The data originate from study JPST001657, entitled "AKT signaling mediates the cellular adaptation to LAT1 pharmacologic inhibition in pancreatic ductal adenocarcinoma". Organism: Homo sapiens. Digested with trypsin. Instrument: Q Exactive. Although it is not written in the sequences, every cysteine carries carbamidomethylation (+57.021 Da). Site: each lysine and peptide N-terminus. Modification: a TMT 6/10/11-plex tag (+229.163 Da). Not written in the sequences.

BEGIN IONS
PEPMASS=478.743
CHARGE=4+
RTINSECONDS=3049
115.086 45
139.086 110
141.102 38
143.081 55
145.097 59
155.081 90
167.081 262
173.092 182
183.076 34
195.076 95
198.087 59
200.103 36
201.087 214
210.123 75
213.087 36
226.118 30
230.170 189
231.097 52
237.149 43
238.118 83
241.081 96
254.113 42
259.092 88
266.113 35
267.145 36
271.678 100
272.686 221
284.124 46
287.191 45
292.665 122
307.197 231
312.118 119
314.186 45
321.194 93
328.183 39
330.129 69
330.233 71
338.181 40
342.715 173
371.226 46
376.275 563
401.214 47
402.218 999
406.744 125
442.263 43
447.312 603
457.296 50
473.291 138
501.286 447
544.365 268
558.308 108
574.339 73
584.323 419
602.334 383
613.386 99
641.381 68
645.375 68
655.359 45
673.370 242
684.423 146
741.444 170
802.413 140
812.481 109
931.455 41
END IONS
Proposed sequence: GDVTAEEAAGAS(+79.97)PAK
Probability correct: 99%
Mods: phosphorylation on S12; Chemical formula: C72[13C]8H133N18[15N]2O31P; Calculated monoisotopic mass: 1910.9392 Da; Share of listed intensity explained: 80%; Backbone bonds with an ion: 10 of 14; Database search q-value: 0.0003; Protein match: MARCKS-related protein (MARCKSL1, P49006); Location: 11-25; Protein's organism: Homo sapiens; Observed mass: 1910.943 Da
Annotation: [(376.275, "y1"), (447.312, "y2"), (544.365, "y3"), (272.686, "y3^2"), (287.191, "b1"), (402.218, "b2"), (501.286, "b3"), (602.334, "b4"), (673.370, "b5"), (802.413, "b6"), (931.455, "b7"), (613.386, "y4-H3PO4"), (307.197, "y4-H3PO4^2"), (684.423, "y5-H3PO4"), (342.715, "y5-H3PO4^2"), (741.444, "y6-H3PO4"), (371.226, "y6-H3PO4^2"), (812.481, "y7-H3PO4"), (406.744, "y7-H3PO4^2"), (442.263, "y8-H3PO4^2"), (584.323, "b4-H2O"), (655.359, "b5-H2O"), (473.291, "a3"), (574.339, "a4"), (645.375, "a5"), (115.086, "int AA-CO"), (143.081, "int AA"), (145.097, "int TA-CO"), (155.081, "int TA-H2O"), (173.092, "int TA"), (183.076, "int AE-H2O"), (200.103, "int AAG"), (201.087, "int AE"), (231.097, "int EE-CO"), (241.081, "int EE-H2O"), (259.092, "int EE"), (312.118, "int AEE-H2O"), (330.129, "int AEE"), (230.170, "intact tag")]